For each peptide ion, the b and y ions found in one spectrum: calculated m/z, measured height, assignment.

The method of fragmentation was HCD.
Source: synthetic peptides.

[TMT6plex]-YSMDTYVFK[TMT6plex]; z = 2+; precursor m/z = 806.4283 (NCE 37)
376.276	65	y1
393.234	46	b1
480.266	35	b2
523.344	76	y2
611.306	14	b3
622.413	37	y3
726.333	100	b4
785.476	21	y4
827.381	51	b5
886.524	39	y5
990.444	58	b6
1001.551	14	y6
1089.512	40	b7
1132.591	9	y7
1219.623	21	y8
1236.581	13	b8

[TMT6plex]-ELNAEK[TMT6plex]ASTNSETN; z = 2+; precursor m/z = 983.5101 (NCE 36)
133.061	12	y1
234.108	12	y2
359.213	100	b1
472.297	33	b2
586.340	41	b3
607.861	33	b7²⁺
651.377	31	b8²⁺
657.377	26	b4
701.901	14	b9²⁺
758.922	64	b10²⁺
786.419	40	b5
802.438	32	b11²⁺
866.960	64	b12²⁺
917.483	18	b13²⁺
1143.677	12	b6
1180.601	10	y9

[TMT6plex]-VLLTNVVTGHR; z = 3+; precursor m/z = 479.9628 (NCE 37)
175.119	57	y1
235.627	5	y4²⁺
285.161	7	y5²⁺
312.178	5	y2
329.239	30	b1
369.199	23	y3
442.323	73	b2
470.247	100	y4
555.407	57	b3
569.315	96	y5
656.454	38	b4
668.384	16	y6
770.497	78	b5
782.427	13	y7
869.566	15	b6
883.474	5	y8